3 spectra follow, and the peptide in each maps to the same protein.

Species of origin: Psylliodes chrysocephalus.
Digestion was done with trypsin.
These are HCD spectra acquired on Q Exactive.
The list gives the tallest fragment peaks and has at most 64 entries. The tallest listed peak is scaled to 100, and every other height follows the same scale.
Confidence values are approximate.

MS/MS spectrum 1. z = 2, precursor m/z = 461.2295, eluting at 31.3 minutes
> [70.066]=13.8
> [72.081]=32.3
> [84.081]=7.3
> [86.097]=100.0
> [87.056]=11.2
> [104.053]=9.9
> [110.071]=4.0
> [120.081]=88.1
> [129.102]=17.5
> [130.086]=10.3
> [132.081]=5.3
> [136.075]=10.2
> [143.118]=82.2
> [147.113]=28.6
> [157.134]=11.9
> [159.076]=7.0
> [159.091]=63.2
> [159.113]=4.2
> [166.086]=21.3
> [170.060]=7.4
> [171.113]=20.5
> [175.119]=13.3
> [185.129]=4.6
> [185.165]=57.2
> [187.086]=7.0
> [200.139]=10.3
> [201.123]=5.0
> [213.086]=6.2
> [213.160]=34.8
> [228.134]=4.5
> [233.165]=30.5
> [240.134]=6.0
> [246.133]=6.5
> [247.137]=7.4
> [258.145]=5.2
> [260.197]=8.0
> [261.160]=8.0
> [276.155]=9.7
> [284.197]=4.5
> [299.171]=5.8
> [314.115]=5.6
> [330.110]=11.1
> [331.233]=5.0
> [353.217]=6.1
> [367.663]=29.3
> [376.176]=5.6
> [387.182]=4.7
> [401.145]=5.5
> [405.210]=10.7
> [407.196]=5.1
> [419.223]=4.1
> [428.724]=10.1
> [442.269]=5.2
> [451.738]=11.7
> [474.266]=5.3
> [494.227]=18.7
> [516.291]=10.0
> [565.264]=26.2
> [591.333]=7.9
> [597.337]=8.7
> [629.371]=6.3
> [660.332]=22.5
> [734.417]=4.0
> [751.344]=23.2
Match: GLWASMEK
Posterior probability: 0.99
Interpreted peaks: 84.08 = K-NH3 immonium, 86.10 = L/I immonium, 104.05 = M immonium, 129.10 = y(1)-H2O, 130.09 = y(1)-NH3, 143.12 = a(2), 147.11 = y(1), 159.08 = int. AS, 159.09 = W immonium, 171.11 = b(2), 258.15 = y(2)-H2O, 276.16 = y(2), 367.66 = y(6)-NH3++, 376.18 = y(6)++, 407.20 = y(3), 494.23 = y(4), 565.26 = y(5), 751.34 = y(6)

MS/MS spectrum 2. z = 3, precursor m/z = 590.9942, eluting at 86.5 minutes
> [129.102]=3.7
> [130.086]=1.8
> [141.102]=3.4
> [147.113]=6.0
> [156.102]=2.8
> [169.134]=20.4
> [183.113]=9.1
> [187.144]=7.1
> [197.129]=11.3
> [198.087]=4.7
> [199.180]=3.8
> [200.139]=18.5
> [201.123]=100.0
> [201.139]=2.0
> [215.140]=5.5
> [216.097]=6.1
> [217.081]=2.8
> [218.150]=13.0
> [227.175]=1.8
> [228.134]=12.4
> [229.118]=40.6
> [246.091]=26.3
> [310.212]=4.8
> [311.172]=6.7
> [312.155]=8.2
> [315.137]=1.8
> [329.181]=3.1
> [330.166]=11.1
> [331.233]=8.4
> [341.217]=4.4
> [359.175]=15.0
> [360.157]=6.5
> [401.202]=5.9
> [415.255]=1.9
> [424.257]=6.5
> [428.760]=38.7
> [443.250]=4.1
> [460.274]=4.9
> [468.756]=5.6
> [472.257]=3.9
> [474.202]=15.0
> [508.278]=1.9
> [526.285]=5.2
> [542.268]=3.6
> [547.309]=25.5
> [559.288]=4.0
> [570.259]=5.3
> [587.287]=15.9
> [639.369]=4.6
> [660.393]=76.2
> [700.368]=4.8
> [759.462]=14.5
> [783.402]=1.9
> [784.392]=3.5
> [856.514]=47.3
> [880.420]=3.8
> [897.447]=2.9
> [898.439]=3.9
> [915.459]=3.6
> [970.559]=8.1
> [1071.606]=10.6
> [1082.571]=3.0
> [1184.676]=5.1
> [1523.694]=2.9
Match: DLMNILTNPVISEIAK
Posterior probability: 0.99
Interpreted peaks: 129.10 = y(1)-H2O, 130.09 = y(1)-NH3, 147.11 = y(1), 169.13 = int. PV-CO, 187.14 = int. LT-CO, 197.13 = int. PV, 198.09 = int. TN-H2O, 199.18 = int. IL-CO, 200.14 = y(2)-H2O, 201.12 = a(2), 215.14 = int. LT, 216.10 = int. TN, 217.08 = int. SE, 218.15 = y(2), 227.18 = int. IL, 228.13 = int. NI, 229.12 = b(2), 246.09 = int. MN, 310.21 = int. PVI, 311.17 = int. NPV, 312.16 = int. ISE-H2O, 329.18 = int. LTN, 330.17 = int. ISE, 331.23 = y(3), 341.22 = int. NIL, 359.18 = int. LMN, 360.16 = b(3), 401.20 = int. SEIA, 424.26 = int. NPVI, 428.76 = y(8)++, 443.25 = y(4)-NH3, 460.27 = y(4), 472.26 = int. LMNI, 474.20 = b(4), 526.29 = int. PVISE, 547.31 = y(5), 559.29 = a(5), 570.26 = b(5)-NH3, 587.29 = b(5), 639.37 = int. PVISEI, 660.39 = y(6), 700.37 = b(6), 759.46 = y(7), 783.40 = b(7)-H2O, 784.39 = b(7)-NH3, 856.51 = y(8), 897.45 = b(8)-H2O, 898.44 = b(8)-NH3, 915.46 = b(8), 970.56 = y(9), 1071.61 = y(10)

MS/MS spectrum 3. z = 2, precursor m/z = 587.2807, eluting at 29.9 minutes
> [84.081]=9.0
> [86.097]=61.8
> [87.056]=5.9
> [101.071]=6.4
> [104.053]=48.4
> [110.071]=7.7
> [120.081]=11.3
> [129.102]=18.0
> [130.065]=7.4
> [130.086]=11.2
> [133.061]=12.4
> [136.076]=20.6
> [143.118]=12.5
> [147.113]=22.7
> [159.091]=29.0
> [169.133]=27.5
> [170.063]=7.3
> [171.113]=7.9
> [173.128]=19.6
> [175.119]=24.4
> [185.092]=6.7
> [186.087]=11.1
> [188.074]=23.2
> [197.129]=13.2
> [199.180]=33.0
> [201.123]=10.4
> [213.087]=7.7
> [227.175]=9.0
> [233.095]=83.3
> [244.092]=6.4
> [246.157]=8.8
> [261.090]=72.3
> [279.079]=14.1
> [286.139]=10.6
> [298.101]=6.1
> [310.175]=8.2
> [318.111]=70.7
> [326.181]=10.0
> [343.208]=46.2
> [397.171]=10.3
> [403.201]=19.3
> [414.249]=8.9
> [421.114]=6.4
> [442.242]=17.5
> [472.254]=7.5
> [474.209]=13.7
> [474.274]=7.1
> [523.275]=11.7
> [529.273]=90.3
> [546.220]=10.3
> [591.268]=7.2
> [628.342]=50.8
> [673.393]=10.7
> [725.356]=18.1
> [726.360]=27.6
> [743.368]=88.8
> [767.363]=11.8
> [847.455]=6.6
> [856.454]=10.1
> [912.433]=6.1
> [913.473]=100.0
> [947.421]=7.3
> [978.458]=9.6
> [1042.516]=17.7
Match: MEGLDVGEPAR
Posterior probability: 0.99
Interpreted peaks: 86.10 = L/I immonium, 104.05 = M immonium, 143.12 = int. GL-CO, 171.11 = int. GL, 175.12 = y(1), 233.10 = a(2), 246.16 = y(2), 261.09 = b(2), 286.14 = int. GLD, 318.11 = b(3), 326.18 = y(3)-NH3, 343.21 = y(3), 472.25 = y(4), 529.27 = y(5), 546.22 = b(5), 628.34 = y(6), 725.36 = y(7)-H2O, 743.37 = y(7), 856.45 = y(8), 913.47 = y(9), 1042.52 = y(10)

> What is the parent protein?
NADP-dependent oxidoreductase domain-containing protein (PSYICH_LOCUS2771, A0A9P0CIH6).

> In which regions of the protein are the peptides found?
GLWASMEK (38-45), DLMNILTNPVISEIAK (128-143), MEGLDVGEPAR (193-203).

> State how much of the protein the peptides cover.
35 of 223 residues, which is 16%.